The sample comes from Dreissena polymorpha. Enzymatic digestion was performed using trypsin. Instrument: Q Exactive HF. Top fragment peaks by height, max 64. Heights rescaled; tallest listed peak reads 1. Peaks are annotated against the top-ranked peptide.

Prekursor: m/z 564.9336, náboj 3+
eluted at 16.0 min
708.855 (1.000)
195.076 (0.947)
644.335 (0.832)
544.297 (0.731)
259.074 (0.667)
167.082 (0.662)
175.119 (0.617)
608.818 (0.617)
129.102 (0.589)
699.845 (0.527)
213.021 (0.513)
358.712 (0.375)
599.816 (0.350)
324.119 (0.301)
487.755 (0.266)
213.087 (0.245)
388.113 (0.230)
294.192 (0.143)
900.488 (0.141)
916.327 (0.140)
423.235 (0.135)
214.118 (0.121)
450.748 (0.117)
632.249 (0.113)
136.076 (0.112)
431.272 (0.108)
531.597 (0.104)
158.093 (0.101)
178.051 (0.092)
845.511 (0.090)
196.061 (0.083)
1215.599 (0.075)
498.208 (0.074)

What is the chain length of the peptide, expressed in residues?
Its length is 13 residues.

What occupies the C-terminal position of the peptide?
Arginine, i.e. R.

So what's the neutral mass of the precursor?
With 1.00728 as the proton mass, (m/z − 1.00728) × 3 = 1691.779 Da.

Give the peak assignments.
mz,ion
175.12,y1+
431.27,y3+
294.19,y4++
358.71,y5++
423.24,y6++
487.76,y7++
544.30,y8++
608.82,y9++
644.34,y10++
708.86,y11++
158.09,y1-NH3+
599.82,y9-H2O++
699.85,y11-H2O++
213.09,b2-CH4SO+
259.07,b2-H2O+
388.11,b3-H2O+

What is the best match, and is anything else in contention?
EM(ox)EAELEEERKQR [high]